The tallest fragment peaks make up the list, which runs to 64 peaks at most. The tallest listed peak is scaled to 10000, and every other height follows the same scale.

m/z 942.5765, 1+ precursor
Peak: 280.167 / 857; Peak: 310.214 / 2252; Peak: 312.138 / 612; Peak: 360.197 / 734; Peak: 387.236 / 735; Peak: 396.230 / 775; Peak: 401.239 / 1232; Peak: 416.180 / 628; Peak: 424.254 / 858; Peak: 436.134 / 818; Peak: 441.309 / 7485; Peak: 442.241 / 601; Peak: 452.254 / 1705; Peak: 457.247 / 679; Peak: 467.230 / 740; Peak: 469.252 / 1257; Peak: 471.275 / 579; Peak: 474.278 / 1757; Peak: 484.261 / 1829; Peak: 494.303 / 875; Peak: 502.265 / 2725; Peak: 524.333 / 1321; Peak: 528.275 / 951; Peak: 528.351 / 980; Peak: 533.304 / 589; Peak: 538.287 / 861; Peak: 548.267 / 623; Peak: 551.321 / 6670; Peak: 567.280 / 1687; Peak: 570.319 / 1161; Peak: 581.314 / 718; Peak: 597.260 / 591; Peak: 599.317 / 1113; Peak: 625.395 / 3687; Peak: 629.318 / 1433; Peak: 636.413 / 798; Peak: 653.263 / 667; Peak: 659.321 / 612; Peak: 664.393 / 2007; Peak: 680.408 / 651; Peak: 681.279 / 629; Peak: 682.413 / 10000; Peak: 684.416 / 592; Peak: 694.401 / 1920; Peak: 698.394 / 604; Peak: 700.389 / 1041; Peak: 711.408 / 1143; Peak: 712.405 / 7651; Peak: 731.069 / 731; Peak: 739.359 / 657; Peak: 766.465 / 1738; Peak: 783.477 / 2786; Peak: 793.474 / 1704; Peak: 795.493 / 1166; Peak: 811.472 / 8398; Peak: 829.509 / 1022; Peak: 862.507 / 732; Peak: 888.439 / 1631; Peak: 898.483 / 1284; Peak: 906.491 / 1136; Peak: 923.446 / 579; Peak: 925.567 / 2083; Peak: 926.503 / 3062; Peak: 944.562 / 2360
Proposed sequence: FLGPSPLVI [very high, 99%]
Elemental formula: C47H75N9O11 | Monoisotopic mass: 941.5586 Da | Intensity explained: 53% | Protein match: Plexin-B2 (PLXNB2, O15031) | Observed mass: 941.569 Da | Stretches of unproven order: none
Fragment matches:
y(4)	441.31
y(5)	528.35
y(6)	625.40
y(7)	682.41
y(8)	795.49
b(5)	502.27
b(6)	599.32
b(7)	712.41
b(8)	811.47
y(7)-H2O	664.39
b(5)-H2O	484.26
b(6)-H2O	581.31
b(7)-H2O	694.40
b(8)-H2O	793.47
a(5)	474.28
a(7)	684.42
a(8)	783.48
int. PLV	310.21
int. PSPLV	494.30

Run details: Species of origin: Homo sapiens. Recorded for this sample: material: pancreatic islets; clinical group: non-diabetic donor; treatment: none (untreated); extract: HLA class I-bound peptides (W6/32 immunoprecipitation). No enzymatic digestion preceded the measurement of these peptides. Data were collected on timsTOF SCP.